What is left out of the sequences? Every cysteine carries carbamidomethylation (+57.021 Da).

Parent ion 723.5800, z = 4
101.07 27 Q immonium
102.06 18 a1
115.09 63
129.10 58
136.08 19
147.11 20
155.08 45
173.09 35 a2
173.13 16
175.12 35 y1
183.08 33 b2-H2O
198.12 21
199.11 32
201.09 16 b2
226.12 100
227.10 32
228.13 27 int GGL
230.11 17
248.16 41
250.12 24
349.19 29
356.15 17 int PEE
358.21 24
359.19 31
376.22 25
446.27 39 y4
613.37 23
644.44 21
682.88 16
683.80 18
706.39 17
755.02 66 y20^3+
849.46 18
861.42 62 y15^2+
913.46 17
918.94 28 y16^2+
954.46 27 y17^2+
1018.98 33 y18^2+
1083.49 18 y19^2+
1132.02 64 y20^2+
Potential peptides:
1) EASDPQPEEADGGLKSWRESCDSALR as its M+1 isotope | highly likely
PTMs: only the fixed ones; Chemical formula: C118H184N36O47S; Calculated mass: 2889.2835 Da; Matched intensity: 43%; Species: Homo sapiens; Measured neutral mass: 2890.291 Da (M+1 peak); Order not fixed by the main ion series: E1-A2, S3-Q6, G12-D22, S23-L25

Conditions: The sample derives from Homo sapiens. Sample conditions: material: peripheral blood mononuclear cells; treatment: inflammatory stimulation; extract: nuclear proteins; method: Q Exactive LC-MS/MS. Digestion of the proteins employed trypsin. The fragmentation method was HCD.